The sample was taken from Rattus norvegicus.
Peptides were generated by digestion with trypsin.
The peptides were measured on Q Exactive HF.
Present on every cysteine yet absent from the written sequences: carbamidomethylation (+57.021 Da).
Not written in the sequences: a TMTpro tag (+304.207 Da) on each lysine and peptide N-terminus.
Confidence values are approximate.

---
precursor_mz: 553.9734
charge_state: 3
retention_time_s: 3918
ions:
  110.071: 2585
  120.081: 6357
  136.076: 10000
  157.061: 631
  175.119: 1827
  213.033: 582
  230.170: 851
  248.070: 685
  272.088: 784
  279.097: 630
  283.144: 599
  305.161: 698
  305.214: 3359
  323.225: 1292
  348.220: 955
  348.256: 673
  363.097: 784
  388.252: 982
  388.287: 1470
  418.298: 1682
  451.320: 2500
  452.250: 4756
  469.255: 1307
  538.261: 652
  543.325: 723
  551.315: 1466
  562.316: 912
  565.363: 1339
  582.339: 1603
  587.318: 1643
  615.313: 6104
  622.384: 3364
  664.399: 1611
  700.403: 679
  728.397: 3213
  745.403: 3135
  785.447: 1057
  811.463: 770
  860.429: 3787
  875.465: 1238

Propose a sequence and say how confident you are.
{"M[Oxidation]YLFYGNK": "secure"}

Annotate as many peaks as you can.
120.081  imm. F
136.076  imm. Y
305.214  cleaved tag
451.320  y1
452.250  b1
551.315  b2-CH4SO
565.363  y2
587.318  a2
615.313  b2
622.384  y3
664.399  b3-CH4SO
700.403  a3
728.397  b3
785.447  y4
811.463  b4-CH4SO
875.465  b4

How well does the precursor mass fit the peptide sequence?
The calculated m/z equals 553.9735; accordingly, the error equals -0.2 ppm.

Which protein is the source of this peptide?
AP-2 complex subunit alpha (Ap2a1, A0A8I6A4J2), residues 811 to 818.

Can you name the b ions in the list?
b1, b2, b3 and b4.